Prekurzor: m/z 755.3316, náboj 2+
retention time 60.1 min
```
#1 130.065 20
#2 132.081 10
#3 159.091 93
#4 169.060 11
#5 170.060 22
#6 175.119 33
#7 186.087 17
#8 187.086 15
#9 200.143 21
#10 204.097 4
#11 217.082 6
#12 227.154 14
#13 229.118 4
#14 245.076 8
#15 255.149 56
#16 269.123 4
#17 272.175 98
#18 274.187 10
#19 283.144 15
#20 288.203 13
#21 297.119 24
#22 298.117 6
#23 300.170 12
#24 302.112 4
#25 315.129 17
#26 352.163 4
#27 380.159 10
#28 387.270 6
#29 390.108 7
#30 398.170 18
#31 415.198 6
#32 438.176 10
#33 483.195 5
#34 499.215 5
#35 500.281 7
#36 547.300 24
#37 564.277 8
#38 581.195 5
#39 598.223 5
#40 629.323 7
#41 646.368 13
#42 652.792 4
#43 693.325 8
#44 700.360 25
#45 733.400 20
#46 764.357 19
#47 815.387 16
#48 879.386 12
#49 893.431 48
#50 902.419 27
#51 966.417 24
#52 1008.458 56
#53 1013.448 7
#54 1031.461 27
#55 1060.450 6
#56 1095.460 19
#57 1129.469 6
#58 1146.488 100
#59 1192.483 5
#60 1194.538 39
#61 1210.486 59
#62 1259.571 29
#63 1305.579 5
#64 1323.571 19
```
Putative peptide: EGQWDC[Carbamidomethyl]SVC[Carbamidomethyl]LVR with an M+1 precursor
Chance of being right: 0.90
Mods: carbamidomethylation on C6 and carbamidomethylation on C9
Elemental formula: C62H97N19O21S2
Intensity explained: 33%
Bond coverage: 9 of 11
Species: Homo sapiens
Order not fixed by the main ion series: E1-Q3
Marked peaks: 159.091 [imm(W)], 1008.458 [y(8)], 893.431 [y(7)], 1194.538 [y(9)], 175.119 [y(1)], 547.300 [y(4)], 297.119 [b(3)-H2O], 733.400 [y(6)], 315.129 [b(3)], 646.368 [y(5)], 169.060 [b(2)-H2O], 274.187 [y(2)], 387.270 [y(3)], 1305.579 [y(10)-NH3], 483.195 [b(4)-H2O], 598.223 [b(5)-H2O], 652.792 [y(10)-H2O 2+]
Probable second peptide in the scan: WLDESDAEM[Oxidation]ELR/2 at m/z 755.33, with 288.203 [y(2)], 300.170 [b(2)], 415.198 [b(3)], 564.277 [y(4)], 693.325 [y(5)], 764.357 [y(6)], 879.386 [y(7)], 966.417 [y(8)], 1095.460 [y(9)], 1210.486 [y(10)], 1323.571 [y(11)]

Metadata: The sample is from Homo sapiens. Conditions of this sample: clinical group: histologically normal; time: adult; material: adrenal gland; extract: SDS-PAGE gel protein fractionation; method: gel fractionation, LTQ Orbitrap Elite; fraction: 03. Peptides were produced with trypsin as the protease. MS2 fragmentation method: HCD.